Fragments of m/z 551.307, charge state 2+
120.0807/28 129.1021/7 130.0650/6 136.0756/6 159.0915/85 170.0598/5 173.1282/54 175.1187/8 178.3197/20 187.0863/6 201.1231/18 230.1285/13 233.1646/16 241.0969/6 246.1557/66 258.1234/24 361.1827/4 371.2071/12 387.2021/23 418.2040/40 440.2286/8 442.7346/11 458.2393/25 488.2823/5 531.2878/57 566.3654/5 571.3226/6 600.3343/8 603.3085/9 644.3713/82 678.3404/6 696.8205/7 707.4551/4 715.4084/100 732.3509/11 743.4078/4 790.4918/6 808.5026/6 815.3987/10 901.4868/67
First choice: SLWALIGDAR
Estimated confidence: very high
Chemical formula: C50H80N14O14
Cleavages seen: 8 of 9
Specificity: one end was not made by the enzyme
Order not shown by the fragments: S1-L2
Peaks accounted for:
m/z 159.0915: imm W
m/z 173.1282: a2
m/z 175.1187: y1
m/z 201.1231: b2
m/z 230.1285: WA-CO internal
m/z 246.1557: y2
m/z 258.1234: WA internal
m/z 361.1827: y3
m/z 371.2071: LWA internal
m/z 387.2021: b3
m/z 418.2040: y4
m/z 440.2286: b4-H2O
m/z 442.7346: y8-NH3++
m/z 458.2393: b4
m/z 531.2878: y5
m/z 571.3226: b5
m/z 644.3713: y6
m/z 715.4084: y7
m/z 901.4868: y8

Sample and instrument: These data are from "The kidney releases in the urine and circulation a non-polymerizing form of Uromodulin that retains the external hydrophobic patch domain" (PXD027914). Experimental condition: organism: Homo sapiens; method: Orbitrap Fusion Lumos, trypsin digest, EThcD. The digestion used trypsin. Fragmentation type: HCD.